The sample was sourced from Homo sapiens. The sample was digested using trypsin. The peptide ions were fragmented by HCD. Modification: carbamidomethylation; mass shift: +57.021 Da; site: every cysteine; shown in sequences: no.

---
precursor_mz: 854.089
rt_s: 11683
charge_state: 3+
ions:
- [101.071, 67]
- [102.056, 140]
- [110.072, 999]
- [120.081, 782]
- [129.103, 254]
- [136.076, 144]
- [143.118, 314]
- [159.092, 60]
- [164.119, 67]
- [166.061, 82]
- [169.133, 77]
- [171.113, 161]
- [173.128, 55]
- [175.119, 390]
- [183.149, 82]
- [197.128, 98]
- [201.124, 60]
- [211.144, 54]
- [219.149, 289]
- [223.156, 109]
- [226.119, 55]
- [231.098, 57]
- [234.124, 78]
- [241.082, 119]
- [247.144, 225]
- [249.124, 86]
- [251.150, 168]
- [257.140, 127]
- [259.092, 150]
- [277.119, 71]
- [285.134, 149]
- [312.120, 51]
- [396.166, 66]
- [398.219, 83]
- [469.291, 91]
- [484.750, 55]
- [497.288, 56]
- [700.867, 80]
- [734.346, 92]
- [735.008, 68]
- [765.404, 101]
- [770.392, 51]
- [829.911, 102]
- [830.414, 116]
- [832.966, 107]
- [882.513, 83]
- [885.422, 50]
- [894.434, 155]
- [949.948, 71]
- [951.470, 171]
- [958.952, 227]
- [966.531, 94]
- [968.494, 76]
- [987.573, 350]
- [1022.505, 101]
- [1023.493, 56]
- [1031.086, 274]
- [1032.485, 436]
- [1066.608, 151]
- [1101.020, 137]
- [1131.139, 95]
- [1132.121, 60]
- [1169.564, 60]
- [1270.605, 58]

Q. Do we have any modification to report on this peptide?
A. No reportable modification.

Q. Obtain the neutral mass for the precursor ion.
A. Applying (m/z − 1.00728) × 3 yields 2559.245 Da.

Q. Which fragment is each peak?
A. 175.119 y1+ +R; 226.119 y3++ +FE; 770.392 y5+ +YR; 968.494 y7+ +PT; 484.750 y7++; 700.867 y11++; 829.911 y13++ +EE; 894.434 y14++ +E; 958.952 y15++ +E; 1032.485 y16++ +F; 1101.020 y17++ +H; 734.346 y17+++; 247.144 b2+ +VF; 497.288 b4+ +LH; 951.470 y7-NH3+; 1022.505 y8-NH3+; 1169.564 y9-NH3+; 1270.605 y10-NH3+; 885.422 y14-H2O++; 949.948 y15-H2O++; 1023.493 y16-H2O++; 219.149 a2+; 469.291 a4+; 223.156 int LH-CO; 231.098 int EE-CO; 241.082 int EE-H2O; 249.124 int TF; 251.150 int LH; 257.140 int HF-CO; 259.092 int EE; 277.119 int FE; 285.134 int HF; 398.219 int FLH; 102.056 Imm-E; 110.072 Imm-H; 120.081 Imm-F; 136.076 Imm-Y; 830.414 y13++ 13C

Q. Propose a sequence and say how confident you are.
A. VFLHFEEEEITFAPTYRFER, 0.99